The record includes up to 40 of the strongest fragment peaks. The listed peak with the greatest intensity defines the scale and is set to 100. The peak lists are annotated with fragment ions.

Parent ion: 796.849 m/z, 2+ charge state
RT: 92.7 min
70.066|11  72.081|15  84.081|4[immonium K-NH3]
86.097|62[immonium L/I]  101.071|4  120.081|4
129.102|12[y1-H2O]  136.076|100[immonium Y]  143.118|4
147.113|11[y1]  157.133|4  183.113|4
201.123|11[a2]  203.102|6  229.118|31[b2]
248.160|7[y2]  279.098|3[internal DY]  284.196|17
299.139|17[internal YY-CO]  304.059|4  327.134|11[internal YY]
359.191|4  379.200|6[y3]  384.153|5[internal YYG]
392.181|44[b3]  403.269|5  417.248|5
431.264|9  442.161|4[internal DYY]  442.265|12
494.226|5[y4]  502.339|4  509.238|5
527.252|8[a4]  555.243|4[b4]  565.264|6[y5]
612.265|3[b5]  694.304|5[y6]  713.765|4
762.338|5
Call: LDYYGWTEADMTK
Assignment confidence: near certain, 99%
Not ruled out: n/a
PTMs: none
Formula: C72H101N15O24S
Explained intensity: 74%
Cleavages seen: 10 of 12
Organism: Cryptococcus neoformans
Measured neutral mass: 1591.683 Da

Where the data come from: The biological source of the sample is Cryptococcus neoformans VNI. Experimental condition: strain: clinical isolate 2807 (VNI); material: cytoplasmic protein extract of yeast cells; medium: minimal medium. The digest was prepared with trypsin. Spectrometer: Q Exactive HF.